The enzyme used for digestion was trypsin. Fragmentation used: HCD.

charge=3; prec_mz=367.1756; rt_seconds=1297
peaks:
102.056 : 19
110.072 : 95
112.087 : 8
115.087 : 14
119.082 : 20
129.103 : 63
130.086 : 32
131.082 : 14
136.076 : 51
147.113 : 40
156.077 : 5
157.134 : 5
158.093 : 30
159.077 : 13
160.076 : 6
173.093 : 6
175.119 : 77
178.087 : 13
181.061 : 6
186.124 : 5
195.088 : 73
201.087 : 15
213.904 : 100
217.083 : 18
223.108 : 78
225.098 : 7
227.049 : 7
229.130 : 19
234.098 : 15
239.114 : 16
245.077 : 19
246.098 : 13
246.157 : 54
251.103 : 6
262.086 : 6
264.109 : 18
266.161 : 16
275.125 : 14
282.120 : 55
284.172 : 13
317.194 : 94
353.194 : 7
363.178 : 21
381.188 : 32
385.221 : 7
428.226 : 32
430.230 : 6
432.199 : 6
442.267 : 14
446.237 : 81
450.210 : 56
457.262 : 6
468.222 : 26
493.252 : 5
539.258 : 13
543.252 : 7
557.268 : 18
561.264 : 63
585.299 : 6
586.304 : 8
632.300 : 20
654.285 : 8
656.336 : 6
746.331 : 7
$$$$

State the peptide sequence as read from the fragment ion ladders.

The neutral mass calculated from the precursor m/z 367.1756 and charge 3+ is 1098.505 Da.

y ions in order from the C-terminus, measured from water plus a proton (19.018):
y1 175.119: +156.101 = R
y2 246.157: +71.038 = A
y3 317.194: +71.037 = A
y4 446.237: +129.043 = E
y5 561.264: +115.027 = D
y6 632.300: +71.036 = A
From the last y ion to the whole peptide (MH+): 467.21 = a gap that this step does not resolve

b series, reading in from the N-terminus, initial value a proton (1.007):
b2 195.088: +194.081 = maybe G + H; order not shown
b3 282.120: +87.032 = S
b4 381.188: +99.068 = V
b5 468.222: +87.034 = S
b6 539.258: +71.036 = A
b7 654.285: +115.027 = D

Reading, N- to C-terminus: [194.081]SVSADEAAR (unresolved stretches are given as masses).

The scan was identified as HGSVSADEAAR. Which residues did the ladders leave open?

HG weighs 194.080, for the gap of 194.081.
Whole peptide: calculated 1098.505 Da, measured 1098.505.

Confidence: 99%
Ions assigned: 175.119 [y1] | 246.157 [y2] | 317.194 [y3] | 446.237 [y4] | 561.264 [y5] | 632.300 [y6] | 195.088 [b2] | 282.120 [b3] | 381.188 [b4] | 468.222 [b5] | 539.258 [b6] | 654.285 [b7] | 158.093 [y1-NH3] | 229.130 [y2-NH3] | 428.226 [y4-H2O] | 543.252 [y5-H2O] | 264.109 [b3-H2O] | 363.178 [b4-H2O] | 450.210 [b5-H2O] | 353.194 [a4] | 131.082 [internal SA-CO] | 159.077 [internal SA] | 173.093 [internal EA-CO] | 201.087 [internal EA] | 217.083 [internal DE-CO] | 245.077 [internal DE] | 102.056 [immonium E] | 110.072 [immonium H] | 112.087 [immonium R-NH3]